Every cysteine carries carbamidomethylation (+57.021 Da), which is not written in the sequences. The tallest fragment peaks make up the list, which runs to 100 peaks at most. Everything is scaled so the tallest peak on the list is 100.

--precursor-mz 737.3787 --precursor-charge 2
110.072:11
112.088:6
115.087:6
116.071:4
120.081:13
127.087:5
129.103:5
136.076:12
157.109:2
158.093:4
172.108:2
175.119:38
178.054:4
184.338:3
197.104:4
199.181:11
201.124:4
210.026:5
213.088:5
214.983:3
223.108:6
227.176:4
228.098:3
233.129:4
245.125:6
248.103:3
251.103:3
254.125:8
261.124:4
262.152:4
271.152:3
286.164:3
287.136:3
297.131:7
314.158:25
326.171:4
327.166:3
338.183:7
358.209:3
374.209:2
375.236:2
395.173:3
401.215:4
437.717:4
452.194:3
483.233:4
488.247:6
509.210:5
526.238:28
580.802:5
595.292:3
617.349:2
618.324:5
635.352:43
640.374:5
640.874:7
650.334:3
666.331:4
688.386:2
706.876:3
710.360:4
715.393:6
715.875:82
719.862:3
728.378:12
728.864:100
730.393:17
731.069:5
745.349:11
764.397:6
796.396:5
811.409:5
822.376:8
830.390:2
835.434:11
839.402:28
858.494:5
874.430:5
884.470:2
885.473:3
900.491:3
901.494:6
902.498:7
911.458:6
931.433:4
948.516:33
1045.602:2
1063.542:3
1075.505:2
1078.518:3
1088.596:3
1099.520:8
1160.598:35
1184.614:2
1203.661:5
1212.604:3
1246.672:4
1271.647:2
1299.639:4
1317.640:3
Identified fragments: 112.09 = immonium R-NH3, 136.08 = immonium Y, 157.11 = y1-H2O, 158.09 = y1-NH3, 175.12 = y1, 201.12 = internal-LS, 213.09 = internal-PD, 233.13 = internal-PY-CO, 245.13 = y2-NH3, 261.12 = internal-PY, 262.15 = y2, 286.16 = a3, 297.13 = b3-NH3, 314.16 = b3, 326.17 = internal-PDL, 358.21 = y3-NH3, 374.21 = internal-PYL, 375.24 = y3, 509.21 = b5-NH3, 526.24 = b5, 580.80 = y10++, 618.32 = y5-NH3, 635.35 = y5, 650.33 = y11-NH3++, 710.36 = b7, 728.38 = prec-H2O++, 728.86 = prec-NH3++, 764.40 = y6, 811.41 = a8, 822.38 = b8-NH3, 835.43 = y7, 839.40 = b8, 948.52 = y8, 1063.54 = y9, 1099.52 = b10, 1160.60 = y10, 1184.61 = a11, 1212.60 = b11, 1271.65 = a12, 1299.64 = b12
Matches:
1. (carb)-GGRPDLAEPYLSR: 0.80
2. anything else: 0.20
Neutral mass: 1472.743 Da

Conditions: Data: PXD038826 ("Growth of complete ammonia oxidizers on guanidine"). The sample comes from Candidatus Nitrospira inopinata. Proteomics of the comammox bacterium Nitrospira inopinata grown on guanidine or ammonium as sole substrate. The design compares protein expression between the two substrate treatments, with replicate cultures. The peptides result from digestion with trypsin. Spectra were recorded on Q Exactive HF using HCD fragmentation.